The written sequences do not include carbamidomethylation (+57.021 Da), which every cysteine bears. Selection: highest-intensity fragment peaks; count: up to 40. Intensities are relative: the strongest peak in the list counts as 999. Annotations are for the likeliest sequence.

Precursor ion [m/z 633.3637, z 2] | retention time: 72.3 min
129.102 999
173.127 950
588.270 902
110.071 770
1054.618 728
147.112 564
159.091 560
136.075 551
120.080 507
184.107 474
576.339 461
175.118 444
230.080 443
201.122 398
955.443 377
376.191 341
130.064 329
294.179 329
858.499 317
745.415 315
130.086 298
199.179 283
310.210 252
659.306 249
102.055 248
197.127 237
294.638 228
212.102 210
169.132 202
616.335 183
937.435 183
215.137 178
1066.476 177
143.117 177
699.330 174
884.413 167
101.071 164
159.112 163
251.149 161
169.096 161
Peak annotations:
y1 +R: 175.12
y7: 745.42
y8 +L: 858.50
y10 +PV: 1054.62
y11²⁺ +P: 576.34
b2 +NP: 212.10
a2: 184.11
Putative peptide: NPPVLIPSSVSR (90%)
Elemental formula: C56H96N16O17 | Taxon: Sparus aurata

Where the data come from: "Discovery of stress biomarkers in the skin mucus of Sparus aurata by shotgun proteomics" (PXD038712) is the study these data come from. Material from Sparus aurata was analysed. Protease for the digest: trypsin. What were the spectra measured on? Q Exactive.